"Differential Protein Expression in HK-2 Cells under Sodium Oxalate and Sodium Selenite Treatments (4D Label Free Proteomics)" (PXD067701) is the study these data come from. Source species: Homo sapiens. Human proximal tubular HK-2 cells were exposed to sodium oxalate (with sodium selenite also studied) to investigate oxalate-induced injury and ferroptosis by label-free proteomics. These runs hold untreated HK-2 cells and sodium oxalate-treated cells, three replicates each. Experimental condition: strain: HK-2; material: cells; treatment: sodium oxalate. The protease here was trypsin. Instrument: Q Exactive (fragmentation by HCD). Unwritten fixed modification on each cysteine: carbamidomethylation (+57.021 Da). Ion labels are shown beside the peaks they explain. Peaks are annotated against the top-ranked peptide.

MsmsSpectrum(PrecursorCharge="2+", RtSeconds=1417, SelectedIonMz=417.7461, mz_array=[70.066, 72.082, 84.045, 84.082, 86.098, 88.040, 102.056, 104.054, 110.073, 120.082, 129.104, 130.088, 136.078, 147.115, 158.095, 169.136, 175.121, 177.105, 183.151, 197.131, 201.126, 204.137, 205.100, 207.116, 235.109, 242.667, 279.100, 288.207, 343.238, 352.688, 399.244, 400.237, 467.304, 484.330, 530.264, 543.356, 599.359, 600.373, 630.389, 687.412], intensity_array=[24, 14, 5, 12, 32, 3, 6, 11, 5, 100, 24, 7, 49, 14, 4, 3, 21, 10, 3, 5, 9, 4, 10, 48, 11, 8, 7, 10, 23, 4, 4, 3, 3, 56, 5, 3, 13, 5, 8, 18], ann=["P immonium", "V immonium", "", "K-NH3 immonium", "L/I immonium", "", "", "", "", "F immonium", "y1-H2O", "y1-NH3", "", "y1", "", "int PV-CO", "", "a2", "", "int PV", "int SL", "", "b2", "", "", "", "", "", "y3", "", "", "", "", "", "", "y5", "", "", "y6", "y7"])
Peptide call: FGSSLPVK - confident
Modified residues: none
Monoisotopic mass: 833.4647 Da
Error: +15.5 ppm
Protein's organism: Homo sapiens
Precursor neutral mass: 833.478 Da
Termini: one end was not made by the enzyme